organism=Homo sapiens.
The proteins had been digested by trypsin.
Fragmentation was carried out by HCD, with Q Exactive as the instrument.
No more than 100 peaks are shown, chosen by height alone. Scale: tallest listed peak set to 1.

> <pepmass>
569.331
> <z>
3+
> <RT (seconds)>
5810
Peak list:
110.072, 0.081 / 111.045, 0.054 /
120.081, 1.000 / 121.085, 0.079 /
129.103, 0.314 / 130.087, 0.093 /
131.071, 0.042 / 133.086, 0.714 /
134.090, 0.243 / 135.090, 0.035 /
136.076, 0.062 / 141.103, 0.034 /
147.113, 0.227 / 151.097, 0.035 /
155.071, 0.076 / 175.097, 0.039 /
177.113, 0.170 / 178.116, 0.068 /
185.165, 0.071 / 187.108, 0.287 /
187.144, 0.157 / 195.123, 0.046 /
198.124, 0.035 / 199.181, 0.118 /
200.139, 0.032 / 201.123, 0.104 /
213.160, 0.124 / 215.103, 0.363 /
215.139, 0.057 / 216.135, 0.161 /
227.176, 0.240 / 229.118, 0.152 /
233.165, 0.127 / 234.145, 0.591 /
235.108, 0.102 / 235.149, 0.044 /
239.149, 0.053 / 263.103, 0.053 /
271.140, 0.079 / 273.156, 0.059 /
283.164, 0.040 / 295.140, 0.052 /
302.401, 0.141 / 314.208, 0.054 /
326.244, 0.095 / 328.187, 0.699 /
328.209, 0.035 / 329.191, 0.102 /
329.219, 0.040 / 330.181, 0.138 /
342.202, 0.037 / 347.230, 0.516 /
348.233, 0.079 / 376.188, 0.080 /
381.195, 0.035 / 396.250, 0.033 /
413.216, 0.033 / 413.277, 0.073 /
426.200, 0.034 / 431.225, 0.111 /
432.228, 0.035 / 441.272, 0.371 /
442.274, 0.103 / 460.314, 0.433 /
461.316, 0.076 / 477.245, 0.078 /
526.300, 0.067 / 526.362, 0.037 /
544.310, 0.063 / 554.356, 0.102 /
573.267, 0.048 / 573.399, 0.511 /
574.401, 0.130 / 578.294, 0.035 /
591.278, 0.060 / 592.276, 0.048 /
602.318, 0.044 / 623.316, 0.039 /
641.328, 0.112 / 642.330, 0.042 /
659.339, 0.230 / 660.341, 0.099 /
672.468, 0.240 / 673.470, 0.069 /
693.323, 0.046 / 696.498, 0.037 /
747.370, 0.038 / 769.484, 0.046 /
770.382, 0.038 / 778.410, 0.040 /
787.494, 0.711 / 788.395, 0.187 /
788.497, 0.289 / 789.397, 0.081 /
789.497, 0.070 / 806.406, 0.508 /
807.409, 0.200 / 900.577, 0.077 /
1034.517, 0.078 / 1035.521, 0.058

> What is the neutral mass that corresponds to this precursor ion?
That works out to 1704.971 Da: (m/z − 1.00728) × 3.

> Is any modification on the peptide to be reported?
Yes, it carries a diglycine remnant of ubiquitin on K2.

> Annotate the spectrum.
y1 = 147.11, y2 = 234.15, y3 = 347.23, y4 = 460.31, y5 = 573.40, y6 = 672.47, y7 = 787.49, y8 = 900.58, b2 = 330.18, b3 = 431.23, b4 = 544.31, b5 = 659.34, b6 = 806.41, b8 = 1034.52, y1-H2O = 129.10, y1-NH3 = 130.09, y2-H2O = 216.14, y3-H2O = 329.22, y7-H2O = 769.48, b3-H2O = 413.22, b4-H2O = 526.30, b5-H2O = 641.33, b6-H2O = 788.40, a6 = 778.41, int(VL-CO) = 185.17, int(DV-CO) = 187.11, int(TL-CO) = 187.14, int(LL-CO) = 199.18, int(LS) = 201.12, int(VL) = 213.16, int(DV) = 215.10, int(TL) = 215.14, int(LL) = 227.18, int(LD) = 229.12, int(DF-CO) = 235.11, int(DF) = 263.10, int(LLS) = 314.21, int(VLL) = 326.24, int(IDV) = 328.19, int(LDF) = 376.19, int(IDVL) = 441.27, imm F = 120.08, imm F isotope = 121.09, y2 isotope = 235.15, int(IDV) isotope = 329.19, y3 isotope = 348.23, b3 isotope = 432.23, int(IDVL) isotope = 442.27, y4 isotope = 461.32, y5 isotope = 574.40, b5-H2O isotope = 642.33, b5 isotope = 660.34, y6 isotope = 673.47, y7 isotope = 788.50, b6-H2O isotope = 789.40, y7 2nd isotope = 789.50, b6 isotope = 807.41, b8 isotope = 1035.52

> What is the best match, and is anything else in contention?
SK(+114.04)TLDFIDVLLLSK
P(correct): 99%
Lower-ranked matches: none